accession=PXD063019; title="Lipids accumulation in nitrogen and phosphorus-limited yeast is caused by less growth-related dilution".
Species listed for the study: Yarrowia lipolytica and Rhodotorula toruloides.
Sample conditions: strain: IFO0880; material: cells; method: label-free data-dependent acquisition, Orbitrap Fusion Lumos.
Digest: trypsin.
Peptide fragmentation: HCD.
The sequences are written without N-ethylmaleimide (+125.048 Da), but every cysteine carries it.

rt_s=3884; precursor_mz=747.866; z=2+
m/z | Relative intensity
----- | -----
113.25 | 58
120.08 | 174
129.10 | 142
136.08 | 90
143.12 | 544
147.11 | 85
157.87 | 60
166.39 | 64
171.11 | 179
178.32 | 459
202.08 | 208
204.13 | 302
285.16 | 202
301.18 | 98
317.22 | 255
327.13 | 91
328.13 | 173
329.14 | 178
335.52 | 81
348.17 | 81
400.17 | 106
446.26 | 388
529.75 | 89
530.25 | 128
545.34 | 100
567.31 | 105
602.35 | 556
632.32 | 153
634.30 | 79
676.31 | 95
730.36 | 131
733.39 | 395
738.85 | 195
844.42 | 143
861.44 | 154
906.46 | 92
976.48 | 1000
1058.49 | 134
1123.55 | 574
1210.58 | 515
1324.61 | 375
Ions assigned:
147.11,y1
204.13,y2
317.22,y3
446.26,y4
545.34,y5
602.35,y6
733.39,y7
861.44,y8
976.48,y9
1123.55,y10
1210.58,y11
1324.61,y12
171.11,b2
285.16,b3
129.10,y1-H2O
844.42,y8-NH3
143.12,a2
738.85,parent-H2O 2+
202.08,internal NS
120.08,imm(F)
Proposed sequence: GINSFDQMGVELGK
Estimated confidence: firm, 99%
Mods: none; Molecular formula: C64H103N17O22S; Calculated mass: 1493.7184 Da; Explained intensity: 72%; Peptide ends: one end was not made by the enzyme; Order taken from the database: G1-I2